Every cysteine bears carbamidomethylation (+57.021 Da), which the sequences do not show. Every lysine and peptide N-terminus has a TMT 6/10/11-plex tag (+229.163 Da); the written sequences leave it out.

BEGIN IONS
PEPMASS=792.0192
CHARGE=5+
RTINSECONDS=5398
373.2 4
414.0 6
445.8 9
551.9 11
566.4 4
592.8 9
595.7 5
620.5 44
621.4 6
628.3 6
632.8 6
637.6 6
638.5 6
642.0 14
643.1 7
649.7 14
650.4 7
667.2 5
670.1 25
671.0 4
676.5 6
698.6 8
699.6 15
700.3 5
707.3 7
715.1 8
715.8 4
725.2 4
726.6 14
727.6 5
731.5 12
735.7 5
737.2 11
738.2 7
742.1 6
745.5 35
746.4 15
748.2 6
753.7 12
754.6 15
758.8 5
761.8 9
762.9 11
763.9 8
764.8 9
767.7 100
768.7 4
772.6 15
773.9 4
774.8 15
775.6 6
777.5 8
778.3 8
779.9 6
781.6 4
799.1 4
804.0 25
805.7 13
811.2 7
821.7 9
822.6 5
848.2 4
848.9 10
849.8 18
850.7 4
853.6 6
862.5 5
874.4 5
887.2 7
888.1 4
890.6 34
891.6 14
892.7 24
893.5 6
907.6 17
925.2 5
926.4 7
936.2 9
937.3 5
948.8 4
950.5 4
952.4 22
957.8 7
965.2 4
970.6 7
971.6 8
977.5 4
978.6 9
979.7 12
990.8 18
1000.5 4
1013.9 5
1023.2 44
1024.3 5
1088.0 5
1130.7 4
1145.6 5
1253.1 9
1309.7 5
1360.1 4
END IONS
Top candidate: LNAPQHPPVDVEDGDGSSQSSSALVHKPSANK - 99%
Mods: only the fixed ones | Elemental formula: C161[13C]12H278N45[15N]3O57 | Share of listed intensity explained: 41% | Bond coverage: 15 of 31 | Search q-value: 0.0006 | Protein's organism: Homo sapiens | Residues the ladder does not order: L1-H6, P8-V11, E12-D13, G14-D15, S18-Q19, S22-A23, P28-K32
Fragment assignments: 745.5 [y5], 551.9 [y6++], 620.5 [y7++], 670.1 [y8++], 726.6 [y9++], 805.7 [y11++], 892.7 [y13++], 772.6 [y19+++], 990.8 [y25+++], 890.6 [b6], 445.8 [b6++], 699.6 [b11++], 821.7 [b13++], 907.6 [b15++], 936.2 [b16++], 979.7 [b17++], 1130.7 [b20++], 1253.1 [b23++], 1309.7 [b24++], 753.7 [b5 or y18+++], 952.4 [b26+++ or y24-H2O+++], 1023.2 [b18++ or y26+++], 746.4 [y5 iso1], 891.6 [b6 iso1]

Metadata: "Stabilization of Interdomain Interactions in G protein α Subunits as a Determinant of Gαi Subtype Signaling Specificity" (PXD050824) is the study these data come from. The biological material was derived from Homo sapiens. On-bead tryptic digestion of proximity-labeled proteins, TMT 11-plex labeling, high-pH reversed-phase fractionation into eight fractions; nanoLC C18 50 cm, Orbitrap Fusion with multinotch SPS-MS3 quantitation. The peptides result from digestion with trypsin. The peptide ions were fragmented by CID; the mass spectrometer was Orbitrap Fusion. MS2 resolution: low (0.5 m/z tolerance).